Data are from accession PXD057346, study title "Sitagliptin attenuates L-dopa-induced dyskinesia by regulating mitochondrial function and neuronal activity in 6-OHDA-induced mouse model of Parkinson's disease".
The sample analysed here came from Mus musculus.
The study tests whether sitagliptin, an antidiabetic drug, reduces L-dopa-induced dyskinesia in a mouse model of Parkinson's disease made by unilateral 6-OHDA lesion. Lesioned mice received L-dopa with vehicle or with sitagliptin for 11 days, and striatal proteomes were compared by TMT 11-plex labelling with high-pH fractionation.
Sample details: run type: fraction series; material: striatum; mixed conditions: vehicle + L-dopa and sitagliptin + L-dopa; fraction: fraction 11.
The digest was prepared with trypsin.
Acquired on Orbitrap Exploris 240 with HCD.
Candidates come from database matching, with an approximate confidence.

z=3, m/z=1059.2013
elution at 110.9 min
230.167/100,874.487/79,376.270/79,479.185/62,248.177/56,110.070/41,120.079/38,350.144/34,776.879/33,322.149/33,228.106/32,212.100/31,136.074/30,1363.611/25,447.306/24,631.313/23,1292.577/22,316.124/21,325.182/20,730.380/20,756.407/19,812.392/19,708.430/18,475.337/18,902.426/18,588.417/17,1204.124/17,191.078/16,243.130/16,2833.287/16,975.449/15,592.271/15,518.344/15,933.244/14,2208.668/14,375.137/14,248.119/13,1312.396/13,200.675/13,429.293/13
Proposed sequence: YWELIYEDC(cam)M(ox)DLIAK(tmt)LPC(cam)VAAK(tmt)
Est. probability: 90%
Other candidates: none
Mass error: -12.2 ppm | Share of listed intensity explained: 45% | Protein match: Citrate synthase, mitochondrial (Cs, Q9CZU6) | Protein's organism: Mus musculus | Stretches of unproven order: Y1-W2, I5-I13, A14-L16, P17-V19
Ions assigned: 136.074 -> imm Y | 230.167 -> cleaved tag | 322.149 -> a2 | 350.144 -> b2 | 376.270 -> y1 | 429.293 -> y2-H2O | 447.306 -> y2 | 479.185 -> b3 | 518.344 -> y3 | 592.271 -> b4 | 708.430 -> y9^2 | 874.487 -> y6